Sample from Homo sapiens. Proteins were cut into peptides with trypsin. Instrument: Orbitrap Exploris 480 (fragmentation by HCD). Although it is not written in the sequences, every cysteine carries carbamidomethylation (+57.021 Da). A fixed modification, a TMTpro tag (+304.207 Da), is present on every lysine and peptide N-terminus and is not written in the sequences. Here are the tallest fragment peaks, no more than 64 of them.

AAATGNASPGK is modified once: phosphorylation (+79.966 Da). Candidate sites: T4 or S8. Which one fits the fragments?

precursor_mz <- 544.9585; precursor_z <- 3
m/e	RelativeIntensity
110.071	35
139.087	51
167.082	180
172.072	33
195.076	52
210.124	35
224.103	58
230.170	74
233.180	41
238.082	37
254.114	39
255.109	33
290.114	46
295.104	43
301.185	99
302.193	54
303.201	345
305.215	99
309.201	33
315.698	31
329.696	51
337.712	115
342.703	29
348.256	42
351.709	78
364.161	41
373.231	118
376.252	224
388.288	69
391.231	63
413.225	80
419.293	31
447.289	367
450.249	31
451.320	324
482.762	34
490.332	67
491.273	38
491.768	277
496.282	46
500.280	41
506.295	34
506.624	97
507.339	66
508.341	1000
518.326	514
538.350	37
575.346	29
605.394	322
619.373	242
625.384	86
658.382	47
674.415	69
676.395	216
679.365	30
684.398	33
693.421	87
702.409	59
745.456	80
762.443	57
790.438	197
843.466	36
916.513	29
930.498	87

The modification lies on S8, hence AAATGNAS[Phospho]PGK. Fits S8, not T4: b4 at 619.373, b5 at 676.395 and b6 at 790.438.

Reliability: 99%
Marked peaks:
- 172.07: GN internal
- 303.20: y3++
- 305.22: intact tag
- 337.71: y4-H3PO4++
- 348.26: a1
- 373.23: y5-H3PO4++
- 376.25: b1
- 419.29: a2
- 447.29: b2
- 451.32: y1
- 490.33: a3
- 508.34: y2
- 518.33: b3
- 605.39: y3
- 619.37: b4
- 658.38: b5-H2O
- 674.42: y4-H3PO4
- 676.40: b5
- 745.46: y5-H3PO4
- 762.44: a6
- 790.44: b6
- 843.47: b7-H2O
- 916.51: y7-H3PO4
- 930.50: b8-H3PO4